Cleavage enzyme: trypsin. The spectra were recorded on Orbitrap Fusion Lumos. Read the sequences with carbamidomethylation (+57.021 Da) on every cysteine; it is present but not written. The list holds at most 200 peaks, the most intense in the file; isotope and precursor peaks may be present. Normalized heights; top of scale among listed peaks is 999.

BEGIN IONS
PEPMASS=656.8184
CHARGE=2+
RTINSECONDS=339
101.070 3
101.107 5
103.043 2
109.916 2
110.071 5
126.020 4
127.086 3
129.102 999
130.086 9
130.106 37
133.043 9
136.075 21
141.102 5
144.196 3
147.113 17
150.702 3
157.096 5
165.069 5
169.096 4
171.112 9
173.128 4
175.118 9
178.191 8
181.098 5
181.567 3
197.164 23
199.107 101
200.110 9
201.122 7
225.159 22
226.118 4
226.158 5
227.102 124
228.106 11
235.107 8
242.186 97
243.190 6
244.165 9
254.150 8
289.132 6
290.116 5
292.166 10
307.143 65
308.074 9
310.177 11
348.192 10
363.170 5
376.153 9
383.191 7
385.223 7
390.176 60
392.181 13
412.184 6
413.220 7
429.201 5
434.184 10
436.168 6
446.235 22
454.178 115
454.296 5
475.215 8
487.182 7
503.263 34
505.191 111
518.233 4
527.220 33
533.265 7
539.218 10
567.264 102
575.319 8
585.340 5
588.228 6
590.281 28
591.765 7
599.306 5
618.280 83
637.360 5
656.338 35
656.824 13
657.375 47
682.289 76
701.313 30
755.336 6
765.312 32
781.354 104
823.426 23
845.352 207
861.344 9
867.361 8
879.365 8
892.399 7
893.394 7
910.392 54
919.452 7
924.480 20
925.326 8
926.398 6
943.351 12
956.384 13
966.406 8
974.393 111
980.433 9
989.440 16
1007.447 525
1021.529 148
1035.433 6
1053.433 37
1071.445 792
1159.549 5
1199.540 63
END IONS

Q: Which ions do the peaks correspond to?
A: 147.11: y1+ +K, 307.14: y2+ +C, 454.18: y3+ +M(ox), 567.26: y4+ +I, 682.29: y5+ +D, 845.35: y6+ +Y, 974.39: y7+ +E, 1071.45: y8+ +P, 1199.54: y9+ +K, 242.19: b2+ +LK, 129.10: y1-H2O+, 130.09: y1-NH3+, 289.13: y2-H2O+, 290.12: y2-NH3+, 436.17: y3-H2O+, 503.26: y4-CH4SO+, 781.35: y6-CH4SO+, 910.39: y7-CH4SO+, 956.38: y7-H2O+, 1007.45: y8-CH4SO+, 1053.43: y8-H2O+, 527.22: y8-H2O++, 591.77: y9-NH3++, 225.16: b2-NH3+, 199.11: internal PE-CO, 227.10: internal PE, 308.07: internal M(ox)C, 376.15: internal DIM(ox), 392.18: internal YDI, 505.19: internal PEYD, 539.22: internal YDIM(ox), 618.28: internal PEYDI, 765.31: internal PEYDIM(ox), 101.11: Imm-K, 133.04: Imm-C(cam), 136.08: Imm-Y, 130.11: y1-H2O+ M+1, 200.11: internal PE-CO M+1, 228.11: internal PE M+1, 243.19: b2+ M+1

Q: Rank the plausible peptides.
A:
* LKPEYDIM(ox)CK, probability 99%

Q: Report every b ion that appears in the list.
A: b2.

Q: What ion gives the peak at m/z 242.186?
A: m/z 242.186 is assigned as b2+, that is, the first 2 residues (LK), charge 1+.

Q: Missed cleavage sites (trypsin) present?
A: It has none.

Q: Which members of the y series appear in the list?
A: y1, y2, y3, y4, y5, y6, y7, y8 and y9.